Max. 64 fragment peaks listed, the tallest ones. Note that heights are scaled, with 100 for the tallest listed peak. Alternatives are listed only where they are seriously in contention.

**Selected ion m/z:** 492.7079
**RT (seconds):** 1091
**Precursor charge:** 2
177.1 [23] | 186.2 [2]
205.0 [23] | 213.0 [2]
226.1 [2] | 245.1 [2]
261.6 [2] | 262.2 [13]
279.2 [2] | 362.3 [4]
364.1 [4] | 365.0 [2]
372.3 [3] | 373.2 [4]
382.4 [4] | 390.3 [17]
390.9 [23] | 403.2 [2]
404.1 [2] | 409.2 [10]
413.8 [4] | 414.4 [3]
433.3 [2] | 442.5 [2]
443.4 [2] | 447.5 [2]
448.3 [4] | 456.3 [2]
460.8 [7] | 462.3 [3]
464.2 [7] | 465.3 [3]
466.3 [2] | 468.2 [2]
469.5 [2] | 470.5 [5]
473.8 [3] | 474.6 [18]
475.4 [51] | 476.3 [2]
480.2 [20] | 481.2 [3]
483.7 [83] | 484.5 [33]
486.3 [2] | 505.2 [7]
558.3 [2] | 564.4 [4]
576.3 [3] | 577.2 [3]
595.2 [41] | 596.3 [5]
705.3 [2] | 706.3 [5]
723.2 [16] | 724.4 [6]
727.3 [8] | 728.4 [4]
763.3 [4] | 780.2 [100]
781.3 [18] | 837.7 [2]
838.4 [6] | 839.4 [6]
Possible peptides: {"GFGQDAM[+15.9949]DK": 0.99}
Modifications: oxidation on M7
Theoretical neutral mass: 983.4018 Da
Bonds covered: 5 of 8
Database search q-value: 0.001
Protein: Phosphoglucomutase (SAMN02745229_01555, A0A1M5YL40)
Position in protein: 85-93
Measured neutral mass: 983.401 Da
Stretches of unproven order: G1-F2, G3-Q4, M7-D8
Fragment annotation:
y7	780.2
prec-H2O^2	483.7
y5	595.2
b2	205.0
a2	177.1
y7^2	390.9
y4	480.2
y7+i	781.3
b4	390.3
y6 or b7	723.2
y2 or b3	262.2
y3	409.2
b5	505.2
b8	838.4
y5+i	596.3
b4-NH3	373.2
y7-NH3	763.3
y4-H2O	462.3
y4+i	481.2
b4-H2O	372.3
b6	576.3
b6-H2O	558.3

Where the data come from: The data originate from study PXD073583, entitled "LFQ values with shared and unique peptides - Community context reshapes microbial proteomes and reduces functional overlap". Sample conditions: medium: YCFA medium. Proteins were digested with trypsin. Fragmentation was carried out by CID. Expect fragment mass errors of up to 0.5 m/z.